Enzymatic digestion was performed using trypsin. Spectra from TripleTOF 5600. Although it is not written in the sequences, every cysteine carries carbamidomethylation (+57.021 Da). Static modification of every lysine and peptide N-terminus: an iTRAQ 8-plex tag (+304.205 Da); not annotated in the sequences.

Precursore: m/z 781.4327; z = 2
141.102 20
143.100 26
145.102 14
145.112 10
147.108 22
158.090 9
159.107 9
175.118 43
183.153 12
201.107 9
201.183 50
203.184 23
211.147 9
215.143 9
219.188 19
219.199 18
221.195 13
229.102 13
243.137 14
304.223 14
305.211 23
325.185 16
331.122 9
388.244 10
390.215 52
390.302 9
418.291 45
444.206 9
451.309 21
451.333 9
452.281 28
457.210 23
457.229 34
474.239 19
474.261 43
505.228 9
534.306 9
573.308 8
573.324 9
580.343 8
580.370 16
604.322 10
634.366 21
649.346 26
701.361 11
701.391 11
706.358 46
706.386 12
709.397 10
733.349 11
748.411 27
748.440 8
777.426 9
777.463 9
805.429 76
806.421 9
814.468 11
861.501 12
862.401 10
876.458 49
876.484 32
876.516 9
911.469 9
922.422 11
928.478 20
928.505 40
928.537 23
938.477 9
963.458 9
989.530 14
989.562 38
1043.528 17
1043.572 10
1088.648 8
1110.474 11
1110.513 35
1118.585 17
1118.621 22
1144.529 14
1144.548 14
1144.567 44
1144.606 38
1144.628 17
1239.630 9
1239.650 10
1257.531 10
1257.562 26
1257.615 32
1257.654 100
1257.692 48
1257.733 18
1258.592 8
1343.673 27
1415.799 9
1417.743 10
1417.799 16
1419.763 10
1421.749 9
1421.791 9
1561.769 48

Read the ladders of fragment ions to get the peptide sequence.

Precursor m/z = 781.4327, charge = 2+, neutral mass = 1560.851 Da.

y series | from C-terminus | start H2O + H+ (19.018):
y1 175.118: +156.100 = R
y? 573.324: +398.206 = a stretch that the mass alone does not identify
y? 814.468: +241.144 = a mass that would fit L/I + Q
y? 928.505: +114.037 = N
y? 1043.528: +115.023 = D
y? 1144.567: +101.039 = T
The whole peptide (MH+) lies 417.29 above the last y ion, matching L/I with the terminal +304.21

In the b series, reading runs from the N-terminus and begins at a proton (1.007):
b1 418.291: +417.284 = L/I with the terminal +304.21
b3 634.366: +216.075 = a mass that would fit D + T, or E + S
b4 748.411: +114.045 = N
b5 861.501: +113.090 = L/I
b6 989.562: +128.061 = Q

That gives LTDNLQ[398.206]R; these steps do not settle the rest. L = Leu or Ile.

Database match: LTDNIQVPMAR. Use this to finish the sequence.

398.206 = VPMA (calculated 398.199)
Whole peptide: calculated 1560.860 Da, measured 1560.851.

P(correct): 99%
Ions assigned:
y1-NH3	158.090
y1	175.118
whole tag	305.211
a1	390.302
b1	418.291
y4-NH3	457.229
y5	573.324
b3	634.366
b4	748.411
y7	814.468
b5	861.501
y8-NH3	911.469
y8	928.505
b6	989.562
y9	1043.528
y10	1144.567